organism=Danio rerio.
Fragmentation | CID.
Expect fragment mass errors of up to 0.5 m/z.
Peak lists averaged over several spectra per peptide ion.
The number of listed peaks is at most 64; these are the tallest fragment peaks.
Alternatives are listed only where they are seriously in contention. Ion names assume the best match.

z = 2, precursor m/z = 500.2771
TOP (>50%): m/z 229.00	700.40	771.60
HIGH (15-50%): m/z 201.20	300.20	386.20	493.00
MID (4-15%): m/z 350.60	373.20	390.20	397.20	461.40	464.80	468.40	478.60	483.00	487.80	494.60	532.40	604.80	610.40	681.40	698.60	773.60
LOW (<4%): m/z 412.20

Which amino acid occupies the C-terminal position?
That is lysine (K).

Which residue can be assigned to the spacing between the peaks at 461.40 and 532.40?
Spacing 71.00 -> alanine (A), residue mass 71.04.

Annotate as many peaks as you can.
y4 (390.20), y5 +A (461.40), y6 +A (532.40), y8 +PA (700.40), y8^2 (350.60), y9 +A (771.60), y9^2 (386.20), b2 +VE (229.00), b3 +A (300.20), b4 +P (397.20), b5 +A (468.40), b7 +AA (610.40), b8 +A (681.40), y4-NH3 (373.20), a2 (201.20)

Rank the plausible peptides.
* VEAPAAAAATK	99%

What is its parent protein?
Poly [ADP-ribose] polymerase 1 (parp1, Q5RHR0), residues 487 to 497.

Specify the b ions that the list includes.
b2, b3, b4, b5, b7 and b8.